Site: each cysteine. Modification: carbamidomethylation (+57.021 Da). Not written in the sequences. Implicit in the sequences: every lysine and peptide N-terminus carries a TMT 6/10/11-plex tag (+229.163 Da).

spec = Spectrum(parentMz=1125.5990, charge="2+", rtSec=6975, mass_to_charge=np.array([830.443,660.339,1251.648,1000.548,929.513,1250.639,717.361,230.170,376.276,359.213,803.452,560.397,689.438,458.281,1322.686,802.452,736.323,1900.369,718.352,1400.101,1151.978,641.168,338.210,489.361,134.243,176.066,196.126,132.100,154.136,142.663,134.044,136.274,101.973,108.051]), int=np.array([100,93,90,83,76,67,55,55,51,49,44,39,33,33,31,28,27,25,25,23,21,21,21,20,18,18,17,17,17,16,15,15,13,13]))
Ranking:
  EVSDGIVAPGYEDEALK (very high)
PTMs: only the fixed ones | Mass error: +0.1 ppm | Bonds covered: 11 of 16 | Species: Felis catus | Measured neutral mass: 2249.183 Da | Stretches of unproven order: S3-D4, P9-D13
Peak identities: b6 = 830.44, b4 = 660.34, y9 iso1 = 1251.65, b8 = 1000.55, b7 = 929.51, y9 = 1250.64, b5 = 717.36, intact tag = 230.17, y1 = 376.28, b1 = 359.21, y3 = 560.40, y4 = 689.44, b2 = 458.28, a6 = 802.45, y2 = 489.36

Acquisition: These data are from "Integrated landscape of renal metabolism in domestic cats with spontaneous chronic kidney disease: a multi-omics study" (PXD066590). The specimen is from Felis catus. The sample: material: kidney cortex. Digested with trypsin. MS used: Orbitrap Fusion Lumos.